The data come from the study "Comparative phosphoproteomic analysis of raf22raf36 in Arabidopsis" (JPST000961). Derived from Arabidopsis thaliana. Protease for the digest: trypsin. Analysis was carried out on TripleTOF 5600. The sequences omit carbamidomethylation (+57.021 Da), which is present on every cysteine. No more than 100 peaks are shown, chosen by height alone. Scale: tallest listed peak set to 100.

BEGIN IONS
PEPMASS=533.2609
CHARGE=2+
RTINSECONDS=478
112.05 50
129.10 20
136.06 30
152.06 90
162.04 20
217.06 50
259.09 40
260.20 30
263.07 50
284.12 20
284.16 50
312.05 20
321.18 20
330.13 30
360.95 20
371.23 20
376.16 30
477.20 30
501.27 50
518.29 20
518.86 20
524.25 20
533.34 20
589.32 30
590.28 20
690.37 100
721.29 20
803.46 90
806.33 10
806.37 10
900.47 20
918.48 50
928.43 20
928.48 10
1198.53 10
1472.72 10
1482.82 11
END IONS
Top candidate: M[+15.9949]DLTAEELK
Probability: 99%
Molecular formula: C44H76N10O18S; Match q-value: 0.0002; Observed mass: 1064.507 Da
Annotated peaks: 259.09 int. EE | 260.20 y2 | 263.07 b2 | 330.13 int. AEE | 371.23 y3-H2O | 376.16 b3 | 477.20 b4 | 518.29 y4 | 524.25 prec-H2O(2+) | 589.32 y5 | 690.37 y6 | 803.46 y7 | 806.33 b7 | 900.47 y8-H2O | 918.48 y8